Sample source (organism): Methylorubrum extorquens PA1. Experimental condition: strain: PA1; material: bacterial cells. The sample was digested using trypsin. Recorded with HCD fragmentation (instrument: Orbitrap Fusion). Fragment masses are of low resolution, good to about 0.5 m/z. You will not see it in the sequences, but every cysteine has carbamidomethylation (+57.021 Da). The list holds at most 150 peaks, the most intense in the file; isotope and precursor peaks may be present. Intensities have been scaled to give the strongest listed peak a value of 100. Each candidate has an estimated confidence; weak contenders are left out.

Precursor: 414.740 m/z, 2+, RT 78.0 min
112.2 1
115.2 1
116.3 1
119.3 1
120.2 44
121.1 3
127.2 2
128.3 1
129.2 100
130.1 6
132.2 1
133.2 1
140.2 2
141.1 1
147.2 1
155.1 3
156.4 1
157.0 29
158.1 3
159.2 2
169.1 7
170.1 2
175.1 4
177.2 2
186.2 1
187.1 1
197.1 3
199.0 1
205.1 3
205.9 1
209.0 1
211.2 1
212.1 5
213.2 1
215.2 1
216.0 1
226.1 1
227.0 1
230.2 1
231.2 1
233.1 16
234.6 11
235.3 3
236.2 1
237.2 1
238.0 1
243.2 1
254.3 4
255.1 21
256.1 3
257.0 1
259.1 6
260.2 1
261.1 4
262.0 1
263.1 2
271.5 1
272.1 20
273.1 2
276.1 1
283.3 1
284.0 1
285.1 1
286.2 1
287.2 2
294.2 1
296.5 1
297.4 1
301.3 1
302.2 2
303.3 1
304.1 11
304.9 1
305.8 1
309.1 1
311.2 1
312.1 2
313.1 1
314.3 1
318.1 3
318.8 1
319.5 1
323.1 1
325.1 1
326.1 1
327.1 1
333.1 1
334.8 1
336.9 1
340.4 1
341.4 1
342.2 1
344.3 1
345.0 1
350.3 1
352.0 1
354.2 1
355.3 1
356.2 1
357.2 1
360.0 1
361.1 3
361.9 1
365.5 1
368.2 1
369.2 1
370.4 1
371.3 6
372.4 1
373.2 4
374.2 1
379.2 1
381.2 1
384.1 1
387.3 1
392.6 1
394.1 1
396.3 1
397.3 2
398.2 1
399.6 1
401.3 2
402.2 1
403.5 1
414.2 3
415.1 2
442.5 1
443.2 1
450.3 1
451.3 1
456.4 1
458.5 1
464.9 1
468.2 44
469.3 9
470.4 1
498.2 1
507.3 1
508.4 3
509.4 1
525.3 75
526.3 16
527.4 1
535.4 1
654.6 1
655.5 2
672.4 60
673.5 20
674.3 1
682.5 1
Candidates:
* (+43.01)-IFGPVPR: medium, 80%
Neutral mass: 827.465 Da
Fragment ions: 120.2 [imm(F)] | 129.2 [a1] | 157.0 [b1] | 175.1 [y1] | 234.6 [y4++] | 255.1 [y2-NH3] | 272.1 [y2] | 304.1 [b2] | 361.1 [b3] | 361.9 [b3 13C] | 371.3 [y3] | 372.4 [y3 13C] | 468.2 [y4] | 469.3 [y4 13C] | 525.3 [y5] | 526.3 [y5 13C] | 672.4 [y6] | 673.5 [y6 13C]